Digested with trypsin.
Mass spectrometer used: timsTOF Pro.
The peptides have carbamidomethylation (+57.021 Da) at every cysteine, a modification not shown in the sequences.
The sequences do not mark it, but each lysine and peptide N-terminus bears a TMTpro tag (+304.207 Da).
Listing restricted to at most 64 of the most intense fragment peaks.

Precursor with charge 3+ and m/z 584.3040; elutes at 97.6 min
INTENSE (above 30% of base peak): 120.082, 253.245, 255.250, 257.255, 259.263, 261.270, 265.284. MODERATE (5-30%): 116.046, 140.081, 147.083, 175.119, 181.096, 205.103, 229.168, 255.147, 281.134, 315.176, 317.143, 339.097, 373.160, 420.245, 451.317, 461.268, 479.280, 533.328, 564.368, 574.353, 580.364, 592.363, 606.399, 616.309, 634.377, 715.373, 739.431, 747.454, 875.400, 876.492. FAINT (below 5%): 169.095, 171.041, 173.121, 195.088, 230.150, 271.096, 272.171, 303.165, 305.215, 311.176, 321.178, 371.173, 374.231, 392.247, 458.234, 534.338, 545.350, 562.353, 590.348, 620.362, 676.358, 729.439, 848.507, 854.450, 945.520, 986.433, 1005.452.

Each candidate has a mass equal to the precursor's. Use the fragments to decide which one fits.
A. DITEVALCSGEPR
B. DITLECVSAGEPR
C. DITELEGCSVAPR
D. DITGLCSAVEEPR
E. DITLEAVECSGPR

B

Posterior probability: 99%
Peaks accounted for:
| m/z | ion |
|---|---|
| 175.119 | y1 |
| 255.147 | y2-NH3 |
| 272.171 | y2 |
| 305.215 | cleaved tag |
| 392.247 | a1 |
| 420.245 | b1 |
| 458.234 | y4 |
| 533.328 | b2 |
| 616.309 | y6 |
| 634.377 | b3 |
| 715.373 | y7 |
| 729.439 | b4-H2O |
| 747.454 | b4 |
| 848.507 | a5 |
| 875.400 | y8 |
| 876.492 | b5 |
| 986.433 | y9-H2O |